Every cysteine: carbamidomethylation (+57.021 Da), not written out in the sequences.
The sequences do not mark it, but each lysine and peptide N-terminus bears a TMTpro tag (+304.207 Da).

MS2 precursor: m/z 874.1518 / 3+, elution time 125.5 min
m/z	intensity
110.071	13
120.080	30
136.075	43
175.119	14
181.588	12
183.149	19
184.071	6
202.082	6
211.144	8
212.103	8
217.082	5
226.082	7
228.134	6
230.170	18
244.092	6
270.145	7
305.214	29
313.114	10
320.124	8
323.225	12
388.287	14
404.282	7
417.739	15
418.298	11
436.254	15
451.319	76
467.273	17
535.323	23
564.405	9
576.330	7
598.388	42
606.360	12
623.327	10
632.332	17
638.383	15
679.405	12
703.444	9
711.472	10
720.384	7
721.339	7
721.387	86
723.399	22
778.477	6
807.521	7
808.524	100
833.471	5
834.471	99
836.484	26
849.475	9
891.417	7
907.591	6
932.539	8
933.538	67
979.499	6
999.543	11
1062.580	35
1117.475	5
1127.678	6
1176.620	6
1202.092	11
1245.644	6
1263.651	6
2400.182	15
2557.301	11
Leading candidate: MVADLVENSYSISVPIFK [good, 90%]
Molecular formula: C108[13C]14H196N22[15N]4O34S
Monoisotopic mass: 2619.4479 Da
Share of listed intensity explained: 66%
Cleavages seen: 14 of 17
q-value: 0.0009
Protein match: Vigilin (Hdlbp, Q8VDJ3)
Organism: Mus musculus
Precursor neutral mass: 2619.434 Da
Order taken from the database: Y10-S13
Matched peaks:
110.071	13	none
120.080	30	Imm-F
136.075	43	Imm-Y
175.119	14	none
181.588	12	none
183.149	19	internal PI-CO
184.071	6	internal NS-H2O
202.082	6	internal NS
211.144	8	internal PI
212.103	8	none
217.082	5	none
226.082	7	internal EN-H2O
228.134	6	none
230.170	18	none
244.092	6	internal EN
270.145	7	none
305.214	29	cleaved tag
313.114	10	none
320.124	8	none
323.225	12	none
388.287	14	none
404.282	7	none
417.739	15	none
418.298	11	none
436.254	15	b1
451.319	76	y1
467.273	17	none
535.323	23	b2
564.405	9	none
576.330	7	none
598.388	42	y2
606.360	12	b3
623.327	10	none
632.332	17	none
638.383	15	none
679.405	12	y9^2
703.444	9	none
711.472	10	y3
720.384	7	none
721.339	7	none
721.387	86	b4
723.399	22	none
778.477	6	none
807.521	7	none
808.524	100	y4
833.471	5	none
834.471	99	b5
836.484	26	none
849.475	9	none
891.417	7	none
907.591	6	y5
932.539	8	none
933.538	67	b6
979.499	6	none
999.543	11	y15-NH3^2
1062.580	35	b7
1117.475	5	none
1127.678	6	none
1176.620	6	b8
1202.092	11	none
1245.644	6	b9-H2O
1263.651	6	b9
2400.182	15	none
2557.301	11	none

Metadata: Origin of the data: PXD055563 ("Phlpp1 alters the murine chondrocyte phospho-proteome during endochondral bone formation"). The material is from Mus musculus. Conditions of this sample: material: chondrocytes; extract: total protein (unenriched); fraction: 05. Protease: trypsin. The peptides were measured on Orbitrap Fusion Lumos.